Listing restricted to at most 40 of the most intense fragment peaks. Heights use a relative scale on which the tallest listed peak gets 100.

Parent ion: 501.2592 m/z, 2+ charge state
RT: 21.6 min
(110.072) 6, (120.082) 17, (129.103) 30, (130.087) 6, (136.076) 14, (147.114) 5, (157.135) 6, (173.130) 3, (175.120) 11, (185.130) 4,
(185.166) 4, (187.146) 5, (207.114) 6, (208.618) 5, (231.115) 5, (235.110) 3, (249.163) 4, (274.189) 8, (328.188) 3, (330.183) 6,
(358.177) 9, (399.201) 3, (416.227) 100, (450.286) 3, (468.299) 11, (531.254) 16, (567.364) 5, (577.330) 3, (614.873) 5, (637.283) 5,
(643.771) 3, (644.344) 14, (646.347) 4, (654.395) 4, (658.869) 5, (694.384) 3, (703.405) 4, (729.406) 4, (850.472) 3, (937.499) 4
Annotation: 120.082 F immonium, 175.120 y1, 208.618 y4++, 231.115 a2, 328.188 internal VLD, 330.183 a3, 358.177 b3, 399.201 y4-NH3, 416.227 y4, 531.254 y5, 644.344 y6
Candidate peptides:
1) [-18.0106]-EFVLDPGSR, probability 75%
2) none of these, probability 25%
Measured neutral mass: 1000.504 Da

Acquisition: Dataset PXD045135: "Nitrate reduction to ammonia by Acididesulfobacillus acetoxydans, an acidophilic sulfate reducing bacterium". Species sampled: Acididesulfobacillus acetoxydans. Sample conditions: strain: DSM 29876; material: cells; medium: anoxic basal medium with glycerol and yeast extract; time: mid-exponential phase; treatment: nitrate as electron acceptor (20 mM nitrate). Enzymatic digestion was performed using trypsin. Instrument and fragmentation method: Orbitrap Exploris 480, HCD.